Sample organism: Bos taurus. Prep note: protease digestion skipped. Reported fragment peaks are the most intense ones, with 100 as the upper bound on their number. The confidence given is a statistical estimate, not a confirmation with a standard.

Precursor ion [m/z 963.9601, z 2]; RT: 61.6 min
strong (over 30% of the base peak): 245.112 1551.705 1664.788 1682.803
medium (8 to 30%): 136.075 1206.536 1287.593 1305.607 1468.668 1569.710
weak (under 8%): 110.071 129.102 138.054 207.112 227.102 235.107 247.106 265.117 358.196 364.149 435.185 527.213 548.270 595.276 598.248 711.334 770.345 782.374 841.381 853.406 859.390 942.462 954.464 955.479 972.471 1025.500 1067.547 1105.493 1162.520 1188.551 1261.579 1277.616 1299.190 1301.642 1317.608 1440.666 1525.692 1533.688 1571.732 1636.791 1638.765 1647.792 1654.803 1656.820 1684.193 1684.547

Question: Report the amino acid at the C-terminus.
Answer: It is glutamate (E).

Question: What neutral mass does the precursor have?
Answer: The m/z less the proton mass (1.00728), all multiplied by 2, is 1925.906 Da.

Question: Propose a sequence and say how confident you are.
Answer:
  YAEYALAADHTVYTLPE | confident

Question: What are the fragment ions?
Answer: 245.11 is y2, 1551.71 is b14-H2O, 1682.80 is b15, 1664.79 is b15-H2O, 1305.61 is b12, 1468.67 is b13, 1206.54 is b11, 1569.71 is b14, 1287.59 is b12-H2O, 136.08 is immonium Y, 364.15 is b3, 358.20 is y3, 235.11 is b2, 1105.49 is b10, 1277.62 is a12, 1654.80 is a15, 598.25 is b5, 435.19 is AEYA internal, 207.11 is a2, 247.11 is YT-H2O internal, 782.37 is b7, 711.33 is b6, 853.41 is b8, 1440.67 is a13, 227.10 is y2-H2O, 527.21 is b4, 265.12 is YT internal, 110.07 is immonium H

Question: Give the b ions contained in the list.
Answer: b2, b3, b4, b5, b6, b7, b8, b10, b11, b12, b13, b14 and b15.

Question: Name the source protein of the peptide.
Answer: Zeta-crystallin (CRYZ, O97764), residues 103 to 119.